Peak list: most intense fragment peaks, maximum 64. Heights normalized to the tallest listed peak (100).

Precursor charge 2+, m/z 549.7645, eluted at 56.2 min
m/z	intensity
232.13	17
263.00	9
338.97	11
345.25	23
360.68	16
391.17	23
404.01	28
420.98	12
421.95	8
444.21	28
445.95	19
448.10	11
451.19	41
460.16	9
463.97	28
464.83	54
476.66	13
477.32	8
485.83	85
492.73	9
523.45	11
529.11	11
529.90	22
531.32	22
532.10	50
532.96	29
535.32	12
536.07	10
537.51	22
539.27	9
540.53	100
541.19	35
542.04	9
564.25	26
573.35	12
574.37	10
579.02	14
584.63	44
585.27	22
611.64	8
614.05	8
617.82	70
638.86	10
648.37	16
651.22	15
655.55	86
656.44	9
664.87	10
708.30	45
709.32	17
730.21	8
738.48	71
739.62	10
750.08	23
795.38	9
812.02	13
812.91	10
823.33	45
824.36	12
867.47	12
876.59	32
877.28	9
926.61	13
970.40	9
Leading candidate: GAFDGSLFER [99%]
Theoretical neutral mass: 1097.5142 Da | Error: +0.2 ppm | Backbone bonds with an ion: 7 of 9 | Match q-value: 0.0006 | Residues whose order the peaks leave open: G1-A2, E9-R10
Peaks accounted for: 391.17 -> b4, 448.10 -> b5, 451.19 -> y3, 485.83 -> y8^2, 540.53 -> precursor-H2O^2, 564.25 -> y4, 648.37 -> b7, 651.22 -> y5, 708.30 -> y6, 709.32 -> y6 isotope, 795.38 -> b8, 823.33 -> y7, 824.36 -> y7 isotope, 970.40 -> y8

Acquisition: Enzyme: trypsin. Fragmented using CID. Fragment masses are of low resolution, good to about 0.5 m/z.